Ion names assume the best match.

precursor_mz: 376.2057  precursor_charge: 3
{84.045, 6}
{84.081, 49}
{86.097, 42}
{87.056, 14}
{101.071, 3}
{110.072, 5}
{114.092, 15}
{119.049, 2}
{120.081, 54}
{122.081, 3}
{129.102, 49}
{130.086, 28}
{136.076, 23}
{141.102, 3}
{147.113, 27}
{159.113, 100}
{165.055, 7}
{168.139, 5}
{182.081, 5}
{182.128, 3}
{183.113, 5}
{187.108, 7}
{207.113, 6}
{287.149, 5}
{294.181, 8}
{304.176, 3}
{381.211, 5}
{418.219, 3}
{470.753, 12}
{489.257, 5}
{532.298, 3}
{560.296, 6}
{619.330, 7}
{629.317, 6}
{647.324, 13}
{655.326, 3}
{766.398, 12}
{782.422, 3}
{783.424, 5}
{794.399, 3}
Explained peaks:
* 84.081 = immonium K-NH3
* 87.056 = immonium N
* 120.081 = immonium F
* 129.102 = y1-H2O
* 130.086 = y1-NH3
* 147.113 = y1
* 159.113 = a2
* 187.108 = b2
* 294.181 = y2
* 304.176 = internal-FR
* 381.211 = y3
* 418.219 = internal-FRN
* 470.753 = y8^2
* 489.257 = internal-FRNA
Top candidate: SVFRNAASFK
ID confidence: 90%
Elemental formula: C51H79N15O14; Backbone bonds with an ion: 4 of 9; Organism: Homo sapiens; Measured neutral mass: 1125.595 Da

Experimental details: The analysed material came from Homo sapiens. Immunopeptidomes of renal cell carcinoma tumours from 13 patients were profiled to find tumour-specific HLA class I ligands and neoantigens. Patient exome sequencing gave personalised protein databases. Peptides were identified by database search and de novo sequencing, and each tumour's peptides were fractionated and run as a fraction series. Conditions of this sample: material: kidney tumour tissue; clinical group: renal cell carcinoma; extract: HLA class I immunopeptides (W6/32 immunoprecipitation); fraction: 1. Protease digestion: not performed. Data acquired on Q Exactive HF.